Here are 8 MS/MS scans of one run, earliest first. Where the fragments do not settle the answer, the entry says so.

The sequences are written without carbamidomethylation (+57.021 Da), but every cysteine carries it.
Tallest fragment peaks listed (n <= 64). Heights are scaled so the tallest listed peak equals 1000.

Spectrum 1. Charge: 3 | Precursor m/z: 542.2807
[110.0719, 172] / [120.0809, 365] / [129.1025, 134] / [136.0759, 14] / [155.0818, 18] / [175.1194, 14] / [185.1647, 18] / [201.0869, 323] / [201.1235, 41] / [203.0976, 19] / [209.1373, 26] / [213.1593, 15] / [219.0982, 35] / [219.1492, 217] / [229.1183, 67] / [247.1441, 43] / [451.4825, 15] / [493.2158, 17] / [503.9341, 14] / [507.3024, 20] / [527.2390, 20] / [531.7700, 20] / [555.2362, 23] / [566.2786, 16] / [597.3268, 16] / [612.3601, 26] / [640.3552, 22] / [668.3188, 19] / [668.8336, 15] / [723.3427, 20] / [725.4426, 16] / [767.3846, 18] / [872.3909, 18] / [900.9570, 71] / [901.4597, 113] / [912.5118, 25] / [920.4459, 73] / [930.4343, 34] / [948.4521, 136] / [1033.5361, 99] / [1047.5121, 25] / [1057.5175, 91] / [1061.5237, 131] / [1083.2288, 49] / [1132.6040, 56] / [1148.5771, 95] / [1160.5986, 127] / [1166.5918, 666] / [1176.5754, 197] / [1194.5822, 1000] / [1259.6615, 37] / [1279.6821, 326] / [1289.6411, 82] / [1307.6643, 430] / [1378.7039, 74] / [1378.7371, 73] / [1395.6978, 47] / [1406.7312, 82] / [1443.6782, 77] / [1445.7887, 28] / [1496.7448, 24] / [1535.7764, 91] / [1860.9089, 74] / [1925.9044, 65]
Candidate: FVKQHLCGSHLVEA [99%]
Bonds covered: 8 of 13
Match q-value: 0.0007
Taxon: Mus musculus
Observed mass: 1623.820 Da
Order not shown by the fragments: F1-V2, K3-H5, C7-S9
What each peak is:
ion	m/z
b10	1194.5822
a10	1166.5918
b11	1307.6643
imm. F	120.0809
y2-18	201.0869
a2	219.1492
b10-18	1176.5754
imm. H	110.0719
b9	1057.5175
b13	1535.7764
b12	1406.7312
a12	1378.7371
internal VE	229.1183
b2	247.1441
internal VE-28	201.1235
y2	219.0982
a5	612.3601
b5	640.3552
internal KQHL	507.3024
y8	872.3909
internal LV-28	185.1647
internal LV	213.1593

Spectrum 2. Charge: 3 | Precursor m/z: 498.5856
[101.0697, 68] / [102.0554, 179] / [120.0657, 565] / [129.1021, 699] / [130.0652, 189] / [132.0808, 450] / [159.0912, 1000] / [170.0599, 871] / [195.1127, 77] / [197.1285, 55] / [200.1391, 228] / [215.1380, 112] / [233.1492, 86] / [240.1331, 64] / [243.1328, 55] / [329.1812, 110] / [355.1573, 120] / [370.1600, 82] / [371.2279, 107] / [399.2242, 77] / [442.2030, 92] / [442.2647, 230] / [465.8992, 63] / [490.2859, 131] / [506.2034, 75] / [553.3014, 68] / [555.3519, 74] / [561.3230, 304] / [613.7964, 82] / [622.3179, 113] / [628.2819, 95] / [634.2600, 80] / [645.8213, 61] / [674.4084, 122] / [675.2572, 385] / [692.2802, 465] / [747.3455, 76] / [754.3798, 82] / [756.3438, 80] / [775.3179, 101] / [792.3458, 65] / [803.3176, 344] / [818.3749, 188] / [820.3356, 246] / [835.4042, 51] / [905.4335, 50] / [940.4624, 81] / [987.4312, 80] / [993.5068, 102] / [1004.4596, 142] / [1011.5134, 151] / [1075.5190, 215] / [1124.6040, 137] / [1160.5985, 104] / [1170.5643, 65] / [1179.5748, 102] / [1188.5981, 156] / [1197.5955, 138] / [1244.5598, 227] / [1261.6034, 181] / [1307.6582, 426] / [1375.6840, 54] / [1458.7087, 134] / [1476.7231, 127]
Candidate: WSRM(ox)DQLAKELT [98%]
Bonds covered: 7 of 11
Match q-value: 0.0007
Taxon: Mus musculus
Observed mass: 1492.735 Da
Order not shown by the fragments: S2-D5, K9-E10
What each peak is:
ion	m/z
imm. W	159.0912
y1	120.0657
b5	692.2802
y11	1307.6582
b5-17	675.2572
b6-17	803.3176
y5	561.3230
b6	820.3356
internal LAKE	442.2647
internal AK	200.1391
b10-17	1244.5598
b10	1261.6034
y1-18	102.0554
b8	1004.4596
b10-64	1197.5955
y4	490.2859
y6	674.4084
y2-18	215.1380
internal AKE	329.1812
internal KEL	371.2279
b5-64	628.2819
y2	233.1492
b8-64	940.4624
b8-17	987.4312
b6-64	756.3438
internal SRM(ox)D	506.2034
imm. Q	101.0697
a6	792.3458
y11-17^2	645.8213
internal EL	243.1328

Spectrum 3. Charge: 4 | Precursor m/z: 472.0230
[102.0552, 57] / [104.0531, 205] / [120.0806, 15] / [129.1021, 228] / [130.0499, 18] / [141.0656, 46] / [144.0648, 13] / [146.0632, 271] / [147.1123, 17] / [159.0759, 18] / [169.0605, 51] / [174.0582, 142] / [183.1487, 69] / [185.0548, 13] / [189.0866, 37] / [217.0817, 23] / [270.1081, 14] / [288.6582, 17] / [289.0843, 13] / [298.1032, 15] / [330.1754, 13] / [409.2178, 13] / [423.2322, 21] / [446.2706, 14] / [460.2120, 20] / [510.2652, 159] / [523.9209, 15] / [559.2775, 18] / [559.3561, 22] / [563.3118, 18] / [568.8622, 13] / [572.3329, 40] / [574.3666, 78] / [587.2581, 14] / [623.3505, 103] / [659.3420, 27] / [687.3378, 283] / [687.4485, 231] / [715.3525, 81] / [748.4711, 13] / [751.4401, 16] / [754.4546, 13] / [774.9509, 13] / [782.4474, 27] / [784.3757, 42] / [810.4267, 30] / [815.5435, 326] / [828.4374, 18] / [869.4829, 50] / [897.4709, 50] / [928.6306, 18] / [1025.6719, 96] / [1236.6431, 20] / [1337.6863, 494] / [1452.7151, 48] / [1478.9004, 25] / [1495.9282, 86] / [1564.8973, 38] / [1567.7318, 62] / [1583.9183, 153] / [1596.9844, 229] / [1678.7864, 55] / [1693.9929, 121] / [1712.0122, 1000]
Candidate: (ac)-MDTSRVQPIKLARVTK [99%]
Bonds covered: 9 of 15
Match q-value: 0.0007
Taxon: Homo sapiens
Observed mass: 1884.063 Da
Order not shown by the fragments: S4-Q7, A12-T15
What each peak is:
ion	m/z
y15	1712.0122
y7	815.5435
a1	146.0632
y6	687.4485
y14	1596.9844
y1-18	129.1021
imm. M	104.0531
b1	174.0582
y15-18	1693.9929
y9	1025.6719
y13	1495.9282
y5	574.3666
internal TS	189.0866
y13-17	1478.9004
internal DT	217.0817
internal DTSR	460.2120
y8	928.6306
y1	147.1123
b2	289.0843
y13^2	748.4711
y10-17^2	568.8622
Further peaks fit a co-eluting peptide: EGEDDPDRSMKLSFRT (4+), giving y3 423.2322, y4 510.2652, y5 623.3505, y6 751.4401, y11 1337.6863, y12 1452.7151

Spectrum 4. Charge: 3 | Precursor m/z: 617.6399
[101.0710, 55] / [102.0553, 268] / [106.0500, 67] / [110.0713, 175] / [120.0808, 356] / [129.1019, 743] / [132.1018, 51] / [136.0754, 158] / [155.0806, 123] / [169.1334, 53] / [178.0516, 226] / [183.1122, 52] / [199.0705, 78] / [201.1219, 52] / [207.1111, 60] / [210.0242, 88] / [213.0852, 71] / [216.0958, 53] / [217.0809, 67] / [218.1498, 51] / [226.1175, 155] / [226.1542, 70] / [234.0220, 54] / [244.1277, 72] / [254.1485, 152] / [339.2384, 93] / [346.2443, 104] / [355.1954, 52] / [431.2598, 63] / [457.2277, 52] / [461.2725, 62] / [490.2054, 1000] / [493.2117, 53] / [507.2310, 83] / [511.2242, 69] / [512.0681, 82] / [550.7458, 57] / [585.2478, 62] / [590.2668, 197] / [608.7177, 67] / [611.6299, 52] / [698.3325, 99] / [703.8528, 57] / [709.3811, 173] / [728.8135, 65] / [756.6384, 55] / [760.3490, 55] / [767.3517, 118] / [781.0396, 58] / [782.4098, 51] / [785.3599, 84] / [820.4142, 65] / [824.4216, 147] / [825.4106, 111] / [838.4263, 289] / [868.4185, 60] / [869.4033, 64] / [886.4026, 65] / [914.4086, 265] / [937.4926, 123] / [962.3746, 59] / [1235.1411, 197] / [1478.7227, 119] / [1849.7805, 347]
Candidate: (ac)-SDKPDLSEVETFDKAK [99%]
Bonds covered: 10 of 15
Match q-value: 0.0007
Observed mass: 1849.898 Da
Order not shown by the fragments: S1-K3, P4-D5, T11-F12, A15-K16
What each peak is:
ion	m/z
y1-18	129.1019
imm. F	120.0808
y7	838.4263
a1	102.0553
b8	914.4086
y6	709.3811
y8	937.4926
y13	1478.7227
b7-18	767.3517
y3	346.2443
b6	698.3325
b7	785.3599
b9^2	507.2310
a2	217.0809
y7-18	820.4142
b5	585.2478
y4	461.2725
y6^2	355.1954
y2-17	201.1219
parent-18^3	611.6299
y2	218.1498

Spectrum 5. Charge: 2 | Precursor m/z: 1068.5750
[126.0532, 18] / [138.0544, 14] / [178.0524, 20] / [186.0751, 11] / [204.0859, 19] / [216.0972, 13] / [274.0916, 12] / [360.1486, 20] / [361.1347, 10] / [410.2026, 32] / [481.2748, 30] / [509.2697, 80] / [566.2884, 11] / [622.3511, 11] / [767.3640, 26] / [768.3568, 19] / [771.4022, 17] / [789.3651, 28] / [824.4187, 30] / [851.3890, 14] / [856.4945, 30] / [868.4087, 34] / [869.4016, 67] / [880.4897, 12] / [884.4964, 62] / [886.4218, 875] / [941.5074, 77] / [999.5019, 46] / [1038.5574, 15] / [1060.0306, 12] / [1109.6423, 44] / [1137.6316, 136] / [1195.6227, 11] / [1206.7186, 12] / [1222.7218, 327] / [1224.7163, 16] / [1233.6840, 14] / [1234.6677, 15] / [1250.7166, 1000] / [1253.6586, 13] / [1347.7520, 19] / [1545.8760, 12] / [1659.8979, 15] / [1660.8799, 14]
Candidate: LVRSSNNLGPVLPPTNVGSNT [90%]
Bonds covered: 9 of 20
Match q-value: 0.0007
Taxon: Mus musculus
Observed mass: 2135.135 Da
Order not shown by the fragments: L1-N7, P14-T15, V17-T21
What each peak is:
ion	m/z
b12	1250.7166
y9	886.4218
a12	1222.7218
b11	1137.6316
internal PPTNV	509.2697
b9	941.5074
y9-17	869.4016
b8	884.4964
y10	999.5019
y9-18	868.4087
internal PPTN	410.2026
a8	856.4945
y8	789.3651
y4-18	360.1486
b13	1347.7520
b7	771.4022
b16	1659.8979
b10	1038.5574
b12-17	1233.6840
y2-18	216.0972
parent-17^2	1060.0306
b15	1545.8760
y12	1195.6227
internal PPTNVG	566.2884
y4-17	361.1347

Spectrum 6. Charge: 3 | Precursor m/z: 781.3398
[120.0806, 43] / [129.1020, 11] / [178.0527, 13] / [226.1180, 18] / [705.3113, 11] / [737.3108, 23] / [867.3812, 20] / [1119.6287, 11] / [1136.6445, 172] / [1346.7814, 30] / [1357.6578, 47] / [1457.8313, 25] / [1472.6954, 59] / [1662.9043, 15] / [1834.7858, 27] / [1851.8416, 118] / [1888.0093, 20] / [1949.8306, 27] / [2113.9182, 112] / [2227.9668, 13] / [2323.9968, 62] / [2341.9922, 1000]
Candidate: (ac)-ADFDTYDDRAYSSFGGGRGSR [60%]
Observed mass: 2340.998 Da
What each peak is:
ion	m/z
parent	2341.9922
y17	1851.8416
y19	2113.9182
y14	1472.6954
y13	1357.6578
imm. F	120.0806
y17-17	1834.7858
y18-17	1949.8306
y16-17^2	867.3812
y19^3	705.3113

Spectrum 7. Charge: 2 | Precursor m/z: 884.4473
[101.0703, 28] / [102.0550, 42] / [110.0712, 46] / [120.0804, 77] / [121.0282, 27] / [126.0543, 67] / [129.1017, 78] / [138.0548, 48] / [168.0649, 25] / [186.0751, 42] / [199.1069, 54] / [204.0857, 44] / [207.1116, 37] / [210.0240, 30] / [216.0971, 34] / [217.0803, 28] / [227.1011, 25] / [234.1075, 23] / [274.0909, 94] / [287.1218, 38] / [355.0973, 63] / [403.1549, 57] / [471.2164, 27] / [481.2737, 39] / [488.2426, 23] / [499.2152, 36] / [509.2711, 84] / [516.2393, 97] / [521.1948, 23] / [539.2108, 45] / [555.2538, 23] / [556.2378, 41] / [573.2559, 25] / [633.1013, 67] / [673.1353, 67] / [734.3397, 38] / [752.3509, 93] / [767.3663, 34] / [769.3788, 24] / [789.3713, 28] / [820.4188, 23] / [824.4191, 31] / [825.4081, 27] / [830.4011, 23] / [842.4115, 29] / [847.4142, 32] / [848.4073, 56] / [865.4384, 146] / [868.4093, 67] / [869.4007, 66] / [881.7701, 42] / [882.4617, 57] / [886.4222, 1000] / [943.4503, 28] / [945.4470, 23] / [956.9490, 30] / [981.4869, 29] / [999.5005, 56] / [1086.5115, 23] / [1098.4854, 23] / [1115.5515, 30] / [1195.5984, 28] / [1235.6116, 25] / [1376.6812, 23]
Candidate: SSNNLGPVLPPTNVGSNT [90%]
Bonds covered: 7 of 17
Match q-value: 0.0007
Taxon: Mus musculus
Observed mass: 1766.880 Da
Order not shown by the fragments: S1-N4, P7-V8, P11-S16, N17-T18
What each peak is:
ion	m/z
y9	886.4222
b9-17	865.4384
b5	516.2393
b8-17	752.3509
internal PPTNV	509.2711
y9-18	868.4093
y9-17	869.4007
b4	403.1549
b9	882.4617
y10	999.5005
internal PT	199.1069
y1-18	102.0550
b6-17	556.2378
b5-17	499.2152
y2-18	216.0971
y10-18	981.4869
y8	789.3713
y2-17	217.0803
b6	573.2559
y13-17	1235.6116
b8	769.3788
a5	488.2426
y2	234.1075
b6-18	555.2538

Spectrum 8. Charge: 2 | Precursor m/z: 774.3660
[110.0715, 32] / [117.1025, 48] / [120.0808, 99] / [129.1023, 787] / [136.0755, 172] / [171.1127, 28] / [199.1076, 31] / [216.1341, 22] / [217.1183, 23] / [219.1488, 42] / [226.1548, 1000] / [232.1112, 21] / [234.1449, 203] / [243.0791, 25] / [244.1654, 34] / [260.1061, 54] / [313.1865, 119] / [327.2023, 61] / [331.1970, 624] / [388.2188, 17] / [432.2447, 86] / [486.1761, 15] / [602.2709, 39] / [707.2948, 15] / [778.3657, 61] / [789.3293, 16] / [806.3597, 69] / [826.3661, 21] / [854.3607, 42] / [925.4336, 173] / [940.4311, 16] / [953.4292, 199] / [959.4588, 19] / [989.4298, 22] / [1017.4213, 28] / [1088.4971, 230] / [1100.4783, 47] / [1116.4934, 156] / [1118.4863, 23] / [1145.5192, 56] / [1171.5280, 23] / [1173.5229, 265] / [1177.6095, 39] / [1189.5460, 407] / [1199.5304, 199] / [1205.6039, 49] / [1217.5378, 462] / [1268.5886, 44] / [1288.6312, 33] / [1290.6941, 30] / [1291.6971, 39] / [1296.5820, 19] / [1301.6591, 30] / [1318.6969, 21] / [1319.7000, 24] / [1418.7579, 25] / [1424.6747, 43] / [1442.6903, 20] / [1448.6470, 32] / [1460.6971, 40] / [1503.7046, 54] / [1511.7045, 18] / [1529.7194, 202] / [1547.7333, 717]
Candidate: VCGERGFFYTPKS [99%]
Bonds covered: 8 of 12
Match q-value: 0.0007
Taxon: Mus musculus
Observed mass: 1546.717 Da
Order not shown by the fragments: V1-C2, G3-R5, G6-F7
What each peak is:
ion	m/z
parent	1547.7333
y3	331.1970
b10	1217.5378
a10	1189.5460
a9	1088.4971
y2	234.1449
b10-18	1199.5304
b8	953.4292
a8	925.4336
imm. Y	136.0755
b9	1116.4934
y3-18	313.1865
imm. F	120.0808
y4	432.2447
b7	806.3597
internal TPK	327.2023
a7	778.3657
b2	260.1061
b12-18	1424.6747
b5	602.2709
y11	1288.6312
y2-17	217.1183
y2-18	216.1341
a2	232.1112
b12	1442.6903
b11-18	1296.5820
b7-17	789.3293

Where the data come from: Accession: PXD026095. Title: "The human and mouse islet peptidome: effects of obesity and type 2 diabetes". The study's record names Homo sapiens and Mus musculus. No protease step here; the peptides were measured undigested. Data were collected on Q Exactive.